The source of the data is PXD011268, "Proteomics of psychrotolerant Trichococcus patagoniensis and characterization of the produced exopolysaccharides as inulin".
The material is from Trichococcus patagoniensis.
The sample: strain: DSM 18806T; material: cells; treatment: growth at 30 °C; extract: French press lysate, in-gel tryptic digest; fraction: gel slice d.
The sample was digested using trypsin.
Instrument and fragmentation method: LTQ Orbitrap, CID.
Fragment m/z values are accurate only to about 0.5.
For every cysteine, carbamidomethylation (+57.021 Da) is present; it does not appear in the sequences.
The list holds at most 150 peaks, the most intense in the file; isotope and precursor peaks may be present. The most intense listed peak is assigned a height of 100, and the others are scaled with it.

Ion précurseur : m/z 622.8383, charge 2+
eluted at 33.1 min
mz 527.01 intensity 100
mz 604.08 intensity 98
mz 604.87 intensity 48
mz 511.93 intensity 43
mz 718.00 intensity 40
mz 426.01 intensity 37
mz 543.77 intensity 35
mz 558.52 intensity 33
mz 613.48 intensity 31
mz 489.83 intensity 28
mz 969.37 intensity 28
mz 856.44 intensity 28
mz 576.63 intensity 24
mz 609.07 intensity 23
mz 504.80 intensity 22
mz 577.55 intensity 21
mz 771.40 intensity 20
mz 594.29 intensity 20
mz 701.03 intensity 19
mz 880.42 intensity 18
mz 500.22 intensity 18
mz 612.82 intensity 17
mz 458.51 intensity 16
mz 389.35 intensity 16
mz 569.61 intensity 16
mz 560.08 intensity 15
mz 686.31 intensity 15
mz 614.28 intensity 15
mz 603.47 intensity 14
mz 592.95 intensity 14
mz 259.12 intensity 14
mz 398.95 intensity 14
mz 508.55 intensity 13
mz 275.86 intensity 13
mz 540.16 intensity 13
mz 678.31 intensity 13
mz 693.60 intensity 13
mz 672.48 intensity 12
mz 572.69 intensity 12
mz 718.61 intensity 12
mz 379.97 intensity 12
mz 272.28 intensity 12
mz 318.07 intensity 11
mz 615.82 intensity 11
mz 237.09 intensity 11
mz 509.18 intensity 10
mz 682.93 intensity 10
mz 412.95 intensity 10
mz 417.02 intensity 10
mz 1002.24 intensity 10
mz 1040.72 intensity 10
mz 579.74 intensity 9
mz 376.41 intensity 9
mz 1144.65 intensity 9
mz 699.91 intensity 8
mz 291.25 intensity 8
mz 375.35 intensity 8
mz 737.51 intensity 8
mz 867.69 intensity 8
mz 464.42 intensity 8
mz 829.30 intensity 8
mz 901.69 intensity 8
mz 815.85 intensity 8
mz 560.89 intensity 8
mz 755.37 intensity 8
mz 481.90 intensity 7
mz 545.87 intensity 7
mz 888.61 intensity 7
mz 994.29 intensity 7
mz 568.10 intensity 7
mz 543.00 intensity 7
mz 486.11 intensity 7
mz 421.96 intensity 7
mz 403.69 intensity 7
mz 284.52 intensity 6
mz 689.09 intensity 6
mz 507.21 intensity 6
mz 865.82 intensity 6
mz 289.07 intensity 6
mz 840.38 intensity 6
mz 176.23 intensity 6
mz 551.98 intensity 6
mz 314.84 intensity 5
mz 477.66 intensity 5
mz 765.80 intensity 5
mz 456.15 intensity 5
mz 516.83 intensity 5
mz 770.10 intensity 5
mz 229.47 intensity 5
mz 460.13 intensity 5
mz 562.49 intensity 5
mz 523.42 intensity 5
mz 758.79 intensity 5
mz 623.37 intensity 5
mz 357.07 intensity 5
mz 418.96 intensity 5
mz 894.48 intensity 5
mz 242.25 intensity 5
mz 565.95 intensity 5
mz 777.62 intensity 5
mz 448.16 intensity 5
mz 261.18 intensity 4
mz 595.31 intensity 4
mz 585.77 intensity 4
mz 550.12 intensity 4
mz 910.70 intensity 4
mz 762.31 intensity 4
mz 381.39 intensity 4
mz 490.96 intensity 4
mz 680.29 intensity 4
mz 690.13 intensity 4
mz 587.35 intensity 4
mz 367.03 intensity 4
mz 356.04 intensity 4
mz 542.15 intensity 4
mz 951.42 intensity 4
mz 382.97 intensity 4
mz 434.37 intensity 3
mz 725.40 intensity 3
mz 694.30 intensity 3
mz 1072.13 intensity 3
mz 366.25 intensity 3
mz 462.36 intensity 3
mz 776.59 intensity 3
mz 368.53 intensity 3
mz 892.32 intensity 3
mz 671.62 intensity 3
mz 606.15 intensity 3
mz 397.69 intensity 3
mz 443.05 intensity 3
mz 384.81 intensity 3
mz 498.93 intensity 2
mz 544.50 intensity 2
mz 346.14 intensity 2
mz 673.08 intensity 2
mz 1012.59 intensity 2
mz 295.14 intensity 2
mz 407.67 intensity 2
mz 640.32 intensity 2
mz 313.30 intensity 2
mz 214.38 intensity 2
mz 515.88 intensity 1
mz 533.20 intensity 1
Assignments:
  275.86 b2
  412.95 y4-NH3
  489.83 b4
  490.96 b4 isotope
  527.01 y5
  613.48 precursor-H2O++
  701.03 b6-NH3
  718.00 b6
  856.44 y8
  969.37 y9
Match: FQLTDIPSAPR
Probability correct: 99%
Alternatives: none
Modifications: none | Formula: C56H89N15O17 | Calculated monoisotopic mass: 1243.6561 Da | Intensity explained: 19% | Backbone bonds with an ion: 4 of 10 | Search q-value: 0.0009 | Protein match: Chaperone protein DnaK (dnaK, A0A2T5ILN3) | Location: 428-438 | Protein's organism: Trichococcus patagoniensis | Stretches of unproven order: F1-Q2, D5-I6, P7-R11